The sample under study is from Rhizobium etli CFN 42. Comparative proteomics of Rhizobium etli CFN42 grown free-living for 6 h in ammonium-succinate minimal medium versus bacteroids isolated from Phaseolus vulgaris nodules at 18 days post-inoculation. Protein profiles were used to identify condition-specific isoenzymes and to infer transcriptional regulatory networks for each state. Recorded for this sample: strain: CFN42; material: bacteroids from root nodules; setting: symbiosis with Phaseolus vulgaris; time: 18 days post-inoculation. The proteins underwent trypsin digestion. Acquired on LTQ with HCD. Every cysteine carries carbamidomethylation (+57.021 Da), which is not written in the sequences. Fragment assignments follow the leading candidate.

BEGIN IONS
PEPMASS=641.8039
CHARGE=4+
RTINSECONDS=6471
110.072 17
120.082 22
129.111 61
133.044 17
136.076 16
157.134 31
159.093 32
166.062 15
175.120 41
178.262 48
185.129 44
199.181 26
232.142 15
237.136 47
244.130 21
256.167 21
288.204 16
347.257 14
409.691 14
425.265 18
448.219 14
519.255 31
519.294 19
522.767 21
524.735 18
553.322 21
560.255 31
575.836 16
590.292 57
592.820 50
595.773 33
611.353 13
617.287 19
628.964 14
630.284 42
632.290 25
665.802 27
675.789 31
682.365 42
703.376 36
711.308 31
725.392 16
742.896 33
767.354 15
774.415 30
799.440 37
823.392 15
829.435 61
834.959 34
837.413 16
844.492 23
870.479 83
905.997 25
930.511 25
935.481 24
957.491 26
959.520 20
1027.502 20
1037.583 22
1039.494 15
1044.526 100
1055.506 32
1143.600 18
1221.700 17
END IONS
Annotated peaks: 175.120 y1 +R; 288.204 y2 +I; 425.265 y3 +H; 553.322 y4 +Q; 682.365 y5 +E; 829.435 y6 +F; 957.491 y7 +Q; 1044.526 y8 +S; 522.767 y8^2; 1143.600 y9 +V; 823.392 y14^2; 237.136 b2 +VH; 632.290 b6; 409.691 b7^2 +W; 524.735 b9^2 +TE; 560.255 b10^2 +A; 595.773 b11^2 +A; 675.789 b12^2 +C; 711.308 b13^2 +A; 1027.502 y8-NH3; 110.072 immonium H; 120.082 immonium F; 133.044 immonium C(cam); 159.093 immonium W
Top hit: VHNSGHWTEAACAVSQFEQHIR
Assignment confidence: 99%
Modified residues: only the fixed ones
Precursor error: +3.5 ppm
Share of listed intensity explained: 39%
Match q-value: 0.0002
Protein match: N5-carboxyaminoimidazole ribonucleotide synthase (purK, Q2K4E8)
Measured neutral mass: 2563.186 Da
Order not fixed by the main ion series: V1-H2, N3-H6
Likely also present: LAAALERPSQIAIAASEGR, 3+, precursor 642.03. Ions: 185.129 b2; 232.142 y2; 256.167 b3; 448.219 y4; 519.255 y5; 590.292 y6; 703.376 y7; 774.415 y8; 1037.583 b10; 1221.700 b12